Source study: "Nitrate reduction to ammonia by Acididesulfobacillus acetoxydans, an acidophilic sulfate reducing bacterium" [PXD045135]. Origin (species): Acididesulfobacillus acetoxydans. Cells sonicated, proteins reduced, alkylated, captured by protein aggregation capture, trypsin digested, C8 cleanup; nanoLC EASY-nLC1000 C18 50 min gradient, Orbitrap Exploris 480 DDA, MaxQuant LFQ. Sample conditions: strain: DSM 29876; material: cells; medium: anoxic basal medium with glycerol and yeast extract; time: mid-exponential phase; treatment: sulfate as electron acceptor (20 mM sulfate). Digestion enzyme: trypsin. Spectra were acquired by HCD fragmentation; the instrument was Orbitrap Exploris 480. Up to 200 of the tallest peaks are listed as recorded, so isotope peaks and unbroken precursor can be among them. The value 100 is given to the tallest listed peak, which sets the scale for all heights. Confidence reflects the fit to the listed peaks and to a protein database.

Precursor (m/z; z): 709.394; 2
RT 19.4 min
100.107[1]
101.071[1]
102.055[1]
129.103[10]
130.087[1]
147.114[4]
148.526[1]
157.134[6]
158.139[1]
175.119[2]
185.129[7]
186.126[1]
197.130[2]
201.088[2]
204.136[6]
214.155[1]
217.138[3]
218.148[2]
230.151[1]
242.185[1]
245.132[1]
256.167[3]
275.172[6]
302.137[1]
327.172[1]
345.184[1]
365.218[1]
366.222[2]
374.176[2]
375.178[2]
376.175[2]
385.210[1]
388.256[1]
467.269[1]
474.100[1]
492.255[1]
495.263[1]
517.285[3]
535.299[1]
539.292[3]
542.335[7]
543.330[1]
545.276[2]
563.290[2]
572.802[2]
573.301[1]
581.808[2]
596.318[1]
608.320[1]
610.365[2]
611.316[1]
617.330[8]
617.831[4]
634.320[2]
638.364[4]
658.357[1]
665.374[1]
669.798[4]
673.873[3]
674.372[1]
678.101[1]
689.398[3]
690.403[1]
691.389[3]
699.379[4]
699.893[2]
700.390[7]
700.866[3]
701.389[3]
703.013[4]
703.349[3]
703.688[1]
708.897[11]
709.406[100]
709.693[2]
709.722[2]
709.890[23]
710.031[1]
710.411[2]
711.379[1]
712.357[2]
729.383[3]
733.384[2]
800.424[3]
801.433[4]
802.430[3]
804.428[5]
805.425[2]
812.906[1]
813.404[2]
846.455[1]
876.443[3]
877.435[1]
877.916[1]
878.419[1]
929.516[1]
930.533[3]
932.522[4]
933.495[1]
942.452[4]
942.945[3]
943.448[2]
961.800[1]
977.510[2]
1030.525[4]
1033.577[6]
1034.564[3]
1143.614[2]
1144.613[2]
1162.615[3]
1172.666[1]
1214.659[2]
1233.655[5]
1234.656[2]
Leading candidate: ALAETKDFPGIAGK [very high, 99%]
PTMs: none
Share of listed intensity explained: 35%
Bond coverage: 12 of 13
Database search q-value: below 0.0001
Source protein: Leu/Ile/Val-binding protein family signature (DEACI_1620, A0A8S0XWE0)
Residues: 345-358
Organism: Acididesulfobacillus acetoxydans
Stretches of unproven order: P9-G10
Peak labels:
147.114,y1
204.136,y2
275.172,y3
388.256,y4
542.335,y6
689.398,y7
804.428,y8
932.522,y9
1033.577,y10
517.285,y10^2
1162.615,y11
581.808,y11^2
1233.655,y12
617.330,y12^2
673.873,y13^2
185.129,b2
256.167,b3
385.210,b4
729.383,b7
876.443,b8
1030.525,b10
1143.614,b11
1214.659,b12
129.103,y1-H2O
130.087,y1-NH3
186.126,y2-H2O
1144.613,y11-H2O
572.802,y11-H2O^2
608.320,y12-H2O^2
711.379,b7-H2O
712.357,b7-NH3
157.134,a2
701.389,a7
700.390,p-H2O^2
201.088,internal AE
230.151,internal TK
302.137,internal AET
102.055,imm E
158.139,a2 M+1
573.301,y11-H2O^2 M+1
617.831,y12^2 M+1
674.372,y13^2 M+1
690.403,y7 M+1
805.425,y8 M+1
1234.656,y12 M+1